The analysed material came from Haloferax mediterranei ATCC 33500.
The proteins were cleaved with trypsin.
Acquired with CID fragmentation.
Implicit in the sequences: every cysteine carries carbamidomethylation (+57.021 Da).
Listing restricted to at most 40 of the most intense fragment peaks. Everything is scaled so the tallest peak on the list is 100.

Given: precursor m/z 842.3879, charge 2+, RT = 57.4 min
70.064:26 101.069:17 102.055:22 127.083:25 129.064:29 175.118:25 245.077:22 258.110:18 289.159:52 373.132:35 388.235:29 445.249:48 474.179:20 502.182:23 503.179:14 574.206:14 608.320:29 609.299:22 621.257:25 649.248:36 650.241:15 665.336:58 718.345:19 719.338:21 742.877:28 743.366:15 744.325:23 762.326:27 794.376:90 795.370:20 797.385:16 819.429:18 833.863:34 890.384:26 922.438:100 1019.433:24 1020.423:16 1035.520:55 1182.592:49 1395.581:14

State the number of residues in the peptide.
Length: 15 residues.

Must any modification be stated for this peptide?
No modification to report.

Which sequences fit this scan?
GAEDEFLQEGYGVNR, 99%

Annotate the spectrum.
101.069 -> a2 | 102.055 -> imm E | 129.064 -> b2 | 175.118 -> y1 | 245.077 -> ED internal | 258.110 -> b3 | 289.159 -> y2 | 373.132 -> b4 | 388.235 -> y3 | 445.249 -> y4 | 474.179 -> a5 | 502.182 -> b5 | 608.320 -> y5 | 649.248 -> b6 | 665.336 -> y6 | 744.325 -> b7-H2O | 762.326 -> b7 | 794.376 -> y7 | 833.863 -> prec-NH3++ | 890.384 -> b8 | 922.438 -> y8 | 1019.433 -> b9 | 1035.520 -> y9 | 1182.592 -> y10 | 1395.581 -> b13

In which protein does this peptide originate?
Molybdate transport protein (HFX_1982, I3R615), residues 114 to 128 (not unique: other genes encoding it, 1).

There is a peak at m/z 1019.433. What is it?
m/z 1019.433 is due to b9, that is, the first 9 residues (GAEDEFLQE), charge 1+.

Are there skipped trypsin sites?
No, none.